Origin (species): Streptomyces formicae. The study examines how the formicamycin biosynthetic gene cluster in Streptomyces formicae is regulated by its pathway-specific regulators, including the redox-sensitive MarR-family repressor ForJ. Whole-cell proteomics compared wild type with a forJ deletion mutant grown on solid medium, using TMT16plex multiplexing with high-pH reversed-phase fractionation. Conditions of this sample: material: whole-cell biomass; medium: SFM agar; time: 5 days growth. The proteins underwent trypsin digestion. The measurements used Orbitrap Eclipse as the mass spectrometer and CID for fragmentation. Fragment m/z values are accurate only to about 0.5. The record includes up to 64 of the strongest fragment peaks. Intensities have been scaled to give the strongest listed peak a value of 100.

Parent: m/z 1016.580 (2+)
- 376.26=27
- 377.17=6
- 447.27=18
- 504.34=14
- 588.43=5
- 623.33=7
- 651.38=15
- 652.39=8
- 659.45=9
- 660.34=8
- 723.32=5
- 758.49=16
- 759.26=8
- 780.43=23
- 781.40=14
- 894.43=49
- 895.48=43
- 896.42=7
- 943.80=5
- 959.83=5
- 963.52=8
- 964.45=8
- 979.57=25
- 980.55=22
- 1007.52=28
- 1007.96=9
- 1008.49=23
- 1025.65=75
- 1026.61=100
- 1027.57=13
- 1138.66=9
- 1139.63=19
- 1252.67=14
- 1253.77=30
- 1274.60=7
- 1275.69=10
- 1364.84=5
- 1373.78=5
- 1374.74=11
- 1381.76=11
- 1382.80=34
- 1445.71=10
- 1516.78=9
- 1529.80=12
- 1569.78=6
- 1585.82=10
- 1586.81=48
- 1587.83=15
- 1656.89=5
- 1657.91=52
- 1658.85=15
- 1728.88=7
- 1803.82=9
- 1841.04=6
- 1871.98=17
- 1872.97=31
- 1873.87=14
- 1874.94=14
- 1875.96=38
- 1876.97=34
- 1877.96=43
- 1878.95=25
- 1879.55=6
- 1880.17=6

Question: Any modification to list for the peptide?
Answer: Yes: a TMTpro tag on the N-terminus.

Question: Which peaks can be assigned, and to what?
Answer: 588.43 y6, 659.45 y7 +A, 758.49 y8 +V, 1025.65 y11 +PAV, 1138.66 y12 +I, 1252.67 y13 +N, 1381.76 y14 +E, 1585.82 y16 +GF, 1656.89 y17 +A, 376.26 b1 +[+304.2071]-A, 447.27 b2 +A, 504.34 b3 +G, 651.38 b4 +F, 780.43 b5 +E, 894.43 b6 +N, 1274.60 b10, 1373.78 b11 +V, 1586.81 b14 +AAA, 1657.91 b15 +A, 1364.84 y14-NH3, 1569.78 b14-NH3, 1841.04 b17-NH3, 623.33 a4, 979.57 a7, 377.17 b1 iso1, 652.39 b4 iso1, 781.40 b5 iso1, 1587.83 b14 iso1, 1658.85 b15 iso1

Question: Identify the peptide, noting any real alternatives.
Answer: [+304.2071]-AAGFENIPAVVAAAASLR
Estimated probability: 0.99
Close rivals: nothing close